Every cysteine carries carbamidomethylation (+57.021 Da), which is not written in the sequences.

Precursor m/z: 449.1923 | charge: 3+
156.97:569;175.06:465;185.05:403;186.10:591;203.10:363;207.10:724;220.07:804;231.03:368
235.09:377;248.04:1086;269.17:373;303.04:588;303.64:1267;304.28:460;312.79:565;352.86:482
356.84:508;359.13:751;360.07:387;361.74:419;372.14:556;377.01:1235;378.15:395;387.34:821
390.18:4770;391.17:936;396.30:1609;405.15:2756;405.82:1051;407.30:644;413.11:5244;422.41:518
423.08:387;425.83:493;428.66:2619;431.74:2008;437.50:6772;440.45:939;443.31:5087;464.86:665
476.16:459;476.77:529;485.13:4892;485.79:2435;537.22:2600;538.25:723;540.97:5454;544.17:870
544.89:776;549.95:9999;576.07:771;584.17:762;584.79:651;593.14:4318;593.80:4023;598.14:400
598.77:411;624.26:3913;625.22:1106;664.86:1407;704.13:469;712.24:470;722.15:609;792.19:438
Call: CSECGKSFSQR
Match probability: 0.99
Modified residues: only the fixed ones
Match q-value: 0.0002
Labelled peaks: 175.06 y1; 390.18 y3; 537.22 y4; 624.26 y5; 312.79 y5^2+; 485.13 y8^2+; 549.95 y9^2+; 593.14 y10^2+; 248.04 b2; 722.15 b6; 361.74 b6^2+; 372.14 y3-H2O; 303.64 y5-H2O^2+; 576.07 b5-H2O; 220.07 a2; 377.01 b3 or y6^2+; 396.30 b7-H2O^2+ or y7-H2O^2+; 405.15 b7^2+ or y7^2+; 443.31 parent-H2O^3+; 391.17 y3 isotope; 538.25 y4 isotope; 625.22 y5 isotope

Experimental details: Recorded for this sample: run type: standard; material: synthetic tryptic peptide pool. Acquisition: CID on Orbitrap Fusion ETD. Low-resolution MS/MS; allow 0.5 m/z on fragment masses. Sample: chemically synthesised peptides.